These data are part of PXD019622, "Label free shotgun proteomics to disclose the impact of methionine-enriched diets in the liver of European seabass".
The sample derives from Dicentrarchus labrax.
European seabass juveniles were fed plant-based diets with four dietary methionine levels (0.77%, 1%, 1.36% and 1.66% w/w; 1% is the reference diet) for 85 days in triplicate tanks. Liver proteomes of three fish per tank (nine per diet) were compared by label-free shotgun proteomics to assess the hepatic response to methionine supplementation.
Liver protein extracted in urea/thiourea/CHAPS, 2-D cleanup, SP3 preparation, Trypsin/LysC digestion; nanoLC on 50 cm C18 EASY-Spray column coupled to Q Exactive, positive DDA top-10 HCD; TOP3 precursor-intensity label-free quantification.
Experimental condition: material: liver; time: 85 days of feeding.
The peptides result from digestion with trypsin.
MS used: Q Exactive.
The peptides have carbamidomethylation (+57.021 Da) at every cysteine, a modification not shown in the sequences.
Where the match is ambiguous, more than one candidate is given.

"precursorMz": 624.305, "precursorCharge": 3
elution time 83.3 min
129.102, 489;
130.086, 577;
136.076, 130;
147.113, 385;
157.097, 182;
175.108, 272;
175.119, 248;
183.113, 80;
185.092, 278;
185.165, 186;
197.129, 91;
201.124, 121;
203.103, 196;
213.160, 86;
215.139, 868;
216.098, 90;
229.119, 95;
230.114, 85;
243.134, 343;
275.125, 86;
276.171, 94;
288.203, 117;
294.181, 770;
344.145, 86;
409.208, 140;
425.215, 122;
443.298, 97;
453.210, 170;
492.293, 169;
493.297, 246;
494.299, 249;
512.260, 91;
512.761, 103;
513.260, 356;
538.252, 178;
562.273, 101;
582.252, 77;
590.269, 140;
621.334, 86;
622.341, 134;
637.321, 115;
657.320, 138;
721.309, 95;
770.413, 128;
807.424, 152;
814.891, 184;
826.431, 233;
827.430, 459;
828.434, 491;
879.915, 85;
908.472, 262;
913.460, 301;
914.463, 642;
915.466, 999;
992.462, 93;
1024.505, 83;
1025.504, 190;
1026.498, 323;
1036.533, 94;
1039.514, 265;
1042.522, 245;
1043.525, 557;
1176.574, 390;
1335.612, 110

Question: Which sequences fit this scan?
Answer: LESDLHHMTGLVEDFK, 0.99

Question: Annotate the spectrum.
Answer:
  147.113 y1 +K
  294.181 y2 +F
  409.208 y3 +D
  538.252 y4 +E
  637.321 y5 +V
  807.424 y7 +GL
  908.472 y8 +T
  1039.514 y9 +M
  1176.574 y10 +H
  657.320 y11++ +H
  814.891 y14++ +SDL
  243.134 b2 +LE
  129.102 y1-H2O
  130.086 y1-NH3
  276.171 y2-H2O
  215.139 a2
  344.145 int(VED)
  453.210 int(SDLH)

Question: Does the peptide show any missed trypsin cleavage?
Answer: Missed sites: 0.